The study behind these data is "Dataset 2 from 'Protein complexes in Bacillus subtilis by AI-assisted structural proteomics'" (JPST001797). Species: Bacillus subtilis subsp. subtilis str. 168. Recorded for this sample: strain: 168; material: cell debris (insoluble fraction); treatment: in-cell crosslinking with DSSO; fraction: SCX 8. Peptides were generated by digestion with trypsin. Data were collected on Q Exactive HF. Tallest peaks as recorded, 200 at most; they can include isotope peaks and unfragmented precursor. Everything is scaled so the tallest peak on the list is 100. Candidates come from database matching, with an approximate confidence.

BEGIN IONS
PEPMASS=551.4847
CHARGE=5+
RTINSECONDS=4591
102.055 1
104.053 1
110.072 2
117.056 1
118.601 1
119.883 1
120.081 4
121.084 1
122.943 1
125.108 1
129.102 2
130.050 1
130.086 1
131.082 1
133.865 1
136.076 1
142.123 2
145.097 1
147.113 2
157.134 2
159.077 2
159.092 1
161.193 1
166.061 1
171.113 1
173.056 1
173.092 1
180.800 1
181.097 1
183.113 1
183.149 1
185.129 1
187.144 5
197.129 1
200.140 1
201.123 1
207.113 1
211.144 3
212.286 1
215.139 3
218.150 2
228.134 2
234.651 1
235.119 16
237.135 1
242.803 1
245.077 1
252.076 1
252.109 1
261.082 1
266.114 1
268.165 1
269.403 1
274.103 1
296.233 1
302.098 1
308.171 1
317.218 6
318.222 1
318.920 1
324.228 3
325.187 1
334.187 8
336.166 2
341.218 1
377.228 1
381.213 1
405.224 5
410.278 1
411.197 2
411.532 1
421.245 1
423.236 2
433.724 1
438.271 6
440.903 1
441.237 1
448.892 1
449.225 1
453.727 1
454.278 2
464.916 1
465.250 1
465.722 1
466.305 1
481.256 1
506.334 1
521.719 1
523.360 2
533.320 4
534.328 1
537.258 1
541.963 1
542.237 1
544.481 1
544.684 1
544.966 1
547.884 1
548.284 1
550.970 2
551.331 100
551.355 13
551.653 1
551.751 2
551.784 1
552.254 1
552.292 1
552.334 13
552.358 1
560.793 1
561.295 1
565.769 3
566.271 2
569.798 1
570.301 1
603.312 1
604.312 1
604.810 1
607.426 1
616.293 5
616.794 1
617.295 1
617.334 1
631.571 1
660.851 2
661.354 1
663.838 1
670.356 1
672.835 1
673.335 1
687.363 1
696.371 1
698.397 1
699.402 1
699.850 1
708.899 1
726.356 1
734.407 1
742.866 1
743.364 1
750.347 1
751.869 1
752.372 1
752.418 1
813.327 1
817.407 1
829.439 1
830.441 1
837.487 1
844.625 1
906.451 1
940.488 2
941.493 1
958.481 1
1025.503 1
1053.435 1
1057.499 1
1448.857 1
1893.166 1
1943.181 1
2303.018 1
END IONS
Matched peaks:
- y1 +K, 147.11
- y2 +A, 218.15
- y3 +V, 317.22
- y4 +H, 454.28
- y6 +FP, 698.40
- y7 +M, 829.44
- y8 +E, 958.48
- y9^2+ +D, 537.26
- y10^2+ +G, 565.77
- y11^2+ +T, 616.29
- y11^3+, 411.20
- y12^2+ +L, 672.84
- y12^3+, 448.89
- y14^2+ +SA, 751.87
- b2 +LT, 215.14
- b9, 940.49
- b11^2+ +PT, 569.80
- y1-H2O, 129.10
- y1-NH3, 130.09
- y2-H2O, 200.14
- y2-NH3, 201.12
- y14-H2O^2+, 742.87
- b2-H2O, 197.13
- b3-H2O, 268.17
- b5-H2O, 438.27
- b11-H2O^2+, 560.79
- b12-H2O^2+, 617.33
- b13-H2O^2+, 660.85
- b14-H2O^2+, 696.37
- a2, 187.14
- precursor-H2O^5+, 547.88
- int TGD, 274.10
- int GDE, 302.10
- int HVA, 308.17
- int PHV, 334.19
- int PHVA, 405.22
- int FPHV, 481.26
- imm E, 102.06
- imm M, 104.05
- imm H, 110.07
- imm F, 120.08
- imm F iso1, 121.08
- y3 iso1, 318.22
- y11^3+ iso1, 411.53
- y12^3+ iso1, 449.23
- y10^2+ iso1, 566.27
- b11^2+ iso1, 570.30
- y11^2+ iso1, 616.79
- y11^2+ iso2, 617.30
- b13-H2O^2+ iso1, 661.35
- y12^2+ iso1, 673.34
- y6 iso1, 699.40
- y14-H2O^2+ iso1, 743.36
- y14^2+ iso1, 752.37
- y7 iso1, 830.44
- b9 iso1, 941.49
ID: LTALGEHFAPTLSALTGDEMFPHVAK, probability 99%
Mass error: -0.8 ppm; Explained intensity: 29%; Backbone bonds with an ion: 15 of 25; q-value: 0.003; From protein: UPF0637 protein YktB (yktB, Q45498); Protein positions: 34-59; Organism: Bacillus subtilis; Residues whose order the peaks leave open: L1-T2, A3-A9, P10-T11, S13-A14, F21-P22